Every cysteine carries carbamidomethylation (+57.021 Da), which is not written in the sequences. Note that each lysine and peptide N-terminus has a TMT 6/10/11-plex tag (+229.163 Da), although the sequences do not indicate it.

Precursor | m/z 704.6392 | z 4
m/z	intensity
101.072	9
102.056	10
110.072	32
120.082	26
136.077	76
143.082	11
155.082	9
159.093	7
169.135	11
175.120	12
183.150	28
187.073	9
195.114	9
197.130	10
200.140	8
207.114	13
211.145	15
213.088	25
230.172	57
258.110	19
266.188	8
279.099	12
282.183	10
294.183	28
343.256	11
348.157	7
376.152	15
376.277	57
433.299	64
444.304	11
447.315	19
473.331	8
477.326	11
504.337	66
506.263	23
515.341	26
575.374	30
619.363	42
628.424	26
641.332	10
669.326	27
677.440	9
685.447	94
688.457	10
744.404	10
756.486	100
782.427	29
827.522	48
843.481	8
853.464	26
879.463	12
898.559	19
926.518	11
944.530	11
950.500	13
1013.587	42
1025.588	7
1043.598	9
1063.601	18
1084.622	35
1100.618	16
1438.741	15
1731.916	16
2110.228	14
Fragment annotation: y1 376.277, y2 433.299, y3 504.337, y4 619.363, y5 782.427, y6 853.464, y8 1063.601, y11 1438.741, y14 1731.916, b1 343.256, b2 444.304, b3 515.341, b4 628.424, b5 685.447, b6 756.486, b7 827.522, b8 898.559, b9 1013.587, b10 1084.622, y16-H2O 2+ 950.500, internal AA 143.082, internal PV-CO 169.135, internal PI-CO 183.150, internal AD 187.073, internal PP 195.114, internal PV 197.130, internal PI 211.145, internal PD 213.088, internal AAD 258.110, internal DY 279.099, internal PIA 282.183, internal PPV 294.183, internal PDY 376.152, internal PPVPD 506.263, internal PPVPDY 669.326, Imm-Y 136.077, whole tag 230.172
Putative peptide: LTALGAAADAPPVPDYPIAYDAGK (99%)
Mods: only the fixed ones
Calculated mass: 2814.5209 Da
Mass error: +2.4 ppm
Bond coverage: 18 of 23
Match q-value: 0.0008
Precursor neutral mass: 2814.528 Da

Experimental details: The sample material stems from Cupriavidus necator H16. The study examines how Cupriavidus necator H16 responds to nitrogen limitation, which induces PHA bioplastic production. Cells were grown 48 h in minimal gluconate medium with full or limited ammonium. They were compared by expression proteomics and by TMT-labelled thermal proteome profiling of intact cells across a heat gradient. Sample conditions: strain: H16; material: cells. Proteins were proteolysed with trypsin. Instrument = Q Exactive. Fragments with a clear isotope pattern were recalculated as singly charged ions.